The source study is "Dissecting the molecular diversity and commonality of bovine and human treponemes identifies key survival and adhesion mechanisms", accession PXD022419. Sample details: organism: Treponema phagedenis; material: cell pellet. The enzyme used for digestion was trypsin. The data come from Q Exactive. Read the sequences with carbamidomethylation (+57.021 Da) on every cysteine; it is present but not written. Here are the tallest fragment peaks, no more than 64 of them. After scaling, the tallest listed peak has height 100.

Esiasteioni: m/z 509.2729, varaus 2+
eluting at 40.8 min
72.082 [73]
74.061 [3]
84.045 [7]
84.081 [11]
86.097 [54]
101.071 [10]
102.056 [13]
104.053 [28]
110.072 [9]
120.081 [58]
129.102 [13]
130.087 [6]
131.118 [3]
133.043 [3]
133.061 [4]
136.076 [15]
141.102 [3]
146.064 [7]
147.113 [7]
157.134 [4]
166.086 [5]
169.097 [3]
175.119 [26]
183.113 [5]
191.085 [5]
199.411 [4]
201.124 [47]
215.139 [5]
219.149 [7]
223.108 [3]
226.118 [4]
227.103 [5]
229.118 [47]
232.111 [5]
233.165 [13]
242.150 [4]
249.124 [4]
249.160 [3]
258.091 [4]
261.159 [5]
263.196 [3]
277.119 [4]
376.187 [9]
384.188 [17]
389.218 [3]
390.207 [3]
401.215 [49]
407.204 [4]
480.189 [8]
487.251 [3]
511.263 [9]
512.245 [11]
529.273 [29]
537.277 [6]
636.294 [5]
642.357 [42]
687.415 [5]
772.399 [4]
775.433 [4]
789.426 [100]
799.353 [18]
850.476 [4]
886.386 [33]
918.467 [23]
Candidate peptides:
1. VEFLQPER (confident, 99%)
PTMs: none; Calculated monoisotopic mass: 1016.5291 Da; Mass error: +2.1 ppm; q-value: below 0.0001; Residues the ladder does not order: P6-E7
Fragment annotation: 789.43 y6, 72.08 immonium V, 120.08 immonium F, 86.10 immonium L/I, 401.22 y3, 229.12 b2, 201.12 a2, 642.36 y5, 529.27 y4, 175.12 y1, 918.47 y7, 384.19 y3-NH3, 233.17 internal-FL-CO, 102.06 immonium E, 512.25 y4-NH3, 101.07 immonium Q, 376.19 b3, 511.26 y4-H2O, 84.05 immonium E-H2O, 261.16 internal-FL, 227.10 internal-PE, 772.40 y6-NH3, 249.12 internal-EF-CO, 226.12 internal-QP, 242.15 internal-LQ, 277.12 internal-EF, 389.22 internal-FLQ